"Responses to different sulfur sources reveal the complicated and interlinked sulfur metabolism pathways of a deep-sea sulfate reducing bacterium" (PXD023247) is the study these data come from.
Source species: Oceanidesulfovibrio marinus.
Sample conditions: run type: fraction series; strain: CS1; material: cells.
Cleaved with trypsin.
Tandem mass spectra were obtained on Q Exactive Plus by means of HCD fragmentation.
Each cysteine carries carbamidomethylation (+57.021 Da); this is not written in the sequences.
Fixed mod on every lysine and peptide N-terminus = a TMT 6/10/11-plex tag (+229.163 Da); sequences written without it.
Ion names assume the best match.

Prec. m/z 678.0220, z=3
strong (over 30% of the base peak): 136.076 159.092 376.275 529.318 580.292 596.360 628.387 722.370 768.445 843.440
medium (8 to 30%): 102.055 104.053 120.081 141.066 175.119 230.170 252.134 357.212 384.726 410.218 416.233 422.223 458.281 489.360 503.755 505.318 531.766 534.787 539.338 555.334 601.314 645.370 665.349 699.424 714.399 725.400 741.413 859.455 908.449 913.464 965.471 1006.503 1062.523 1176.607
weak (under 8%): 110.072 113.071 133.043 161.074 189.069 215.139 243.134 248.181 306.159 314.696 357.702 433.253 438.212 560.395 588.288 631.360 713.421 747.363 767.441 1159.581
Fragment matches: 376.275 y1 +K | 539.338 y2 +Y | 596.360 y3 +G | 725.400 y4 +E | 913.464 y6 +GM | 601.314 b3 +EQN | 714.399 b4 +I | 843.440 b5 +E | 1006.503 b6 +Y | 1176.607 b8 +LG | 1159.581 b8-NH3 | 102.055 immonium E | 104.053 immonium M | 136.076 immonium Y | 230.170 cleaved tag
Matches:
  EQNIEYLGMEGYK (confidence 99%)
PTMs: only the fixed ones | Formula: C85[13C]8H144N18[15N]2O28S | Precursor mass error: +2.6 ppm | Share of listed intensity explained: 31% | Bond coverage: 10 of 12 | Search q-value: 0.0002 | Residues whose order the peaks leave open: E1-N3